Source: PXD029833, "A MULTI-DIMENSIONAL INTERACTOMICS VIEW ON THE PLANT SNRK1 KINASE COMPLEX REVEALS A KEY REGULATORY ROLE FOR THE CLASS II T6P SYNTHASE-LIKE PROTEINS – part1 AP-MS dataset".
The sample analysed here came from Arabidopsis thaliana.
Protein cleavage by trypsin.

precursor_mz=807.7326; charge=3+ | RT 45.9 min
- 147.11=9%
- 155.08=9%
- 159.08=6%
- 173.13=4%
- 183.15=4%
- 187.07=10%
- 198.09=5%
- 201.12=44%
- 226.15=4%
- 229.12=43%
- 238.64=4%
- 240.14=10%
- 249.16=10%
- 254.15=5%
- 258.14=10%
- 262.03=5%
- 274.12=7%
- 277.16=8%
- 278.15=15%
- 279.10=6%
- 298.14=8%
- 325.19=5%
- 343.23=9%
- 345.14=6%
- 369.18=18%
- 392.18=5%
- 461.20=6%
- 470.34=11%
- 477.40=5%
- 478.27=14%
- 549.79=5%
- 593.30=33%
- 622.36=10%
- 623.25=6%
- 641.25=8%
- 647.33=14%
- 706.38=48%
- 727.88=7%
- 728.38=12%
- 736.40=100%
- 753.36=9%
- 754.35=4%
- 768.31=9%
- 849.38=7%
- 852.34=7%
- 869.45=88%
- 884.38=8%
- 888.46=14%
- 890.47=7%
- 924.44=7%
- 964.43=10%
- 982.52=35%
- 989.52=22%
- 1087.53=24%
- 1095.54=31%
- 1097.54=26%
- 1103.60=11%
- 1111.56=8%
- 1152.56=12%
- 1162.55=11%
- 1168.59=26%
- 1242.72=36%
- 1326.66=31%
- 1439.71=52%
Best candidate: VEESGEHTILGTGELYLDSIMK
Reliability: 99%
Other possibilities: none in contention
Molecular formula: C105H169N25O38S; Theoretical neutral mass: 2420.1781 Da; Precursor error: -0.9 ppm; Measured neutral mass: 2420.176 Da
Marked peaks:
869.45  y7
706.38  y6
201.12  a2
229.12  b2
982.52  y8
593.30  y5
1095.54  b10
1326.66  y12
1168.59  y10
278.15  y2
478.27  y4
1152.56  b11
964.43  b9-18
187.07  int GE
249.16  int LY-28
768.31  b7
147.11  y1
277.16  int LY
1111.56  y9
159.08  int GT
345.14  int GTGE
392.18  int YLD